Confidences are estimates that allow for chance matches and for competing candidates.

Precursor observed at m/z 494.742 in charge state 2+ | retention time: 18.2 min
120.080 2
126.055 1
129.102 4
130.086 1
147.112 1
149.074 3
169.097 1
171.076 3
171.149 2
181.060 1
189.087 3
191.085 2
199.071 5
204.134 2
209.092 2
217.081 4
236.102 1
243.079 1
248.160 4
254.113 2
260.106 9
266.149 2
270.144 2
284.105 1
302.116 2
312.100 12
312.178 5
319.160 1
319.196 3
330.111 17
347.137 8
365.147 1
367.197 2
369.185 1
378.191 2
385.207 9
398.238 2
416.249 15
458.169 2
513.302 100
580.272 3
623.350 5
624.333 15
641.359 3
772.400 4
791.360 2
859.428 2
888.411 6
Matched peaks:
147.112 y1
248.160 y2
319.196 y3
416.249 y4
513.302 y5
641.359 y6
772.400 y7
859.428 y8
217.081 b2
129.102 y1-H2O
130.086 y1-NH3
398.238 y4-H2O
623.350 y6-H2O
624.333 y6-NH3
312.178 y6-H2O++
378.191 y7-NH3++
199.071 b2-H2O
330.111 b3-H2O
458.169 b4-H2O
189.087 a2
169.097 internal-PA
260.106 internal-MQ
266.149 internal-PPA
270.144 internal-PAT
347.137 internal-SMQ
367.197 internal-PPAT
Putative peptide: ESMQPPATK (prob. 99%)
Modifications: none
Monoisotopic mass: 987.4695 Da
Explained intensity: 78%
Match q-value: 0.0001
Source protein: Methionine--tRNA ligase (metG, A0A1S6DKH1)
Residues: 533-541
Order not fixed by the main ion series: none

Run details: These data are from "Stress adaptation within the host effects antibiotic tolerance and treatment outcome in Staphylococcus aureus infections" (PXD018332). The sample originates from Staphylococcus aureus. Proteins were subjected to digestion with trypsin. Instrument = Q Exactive.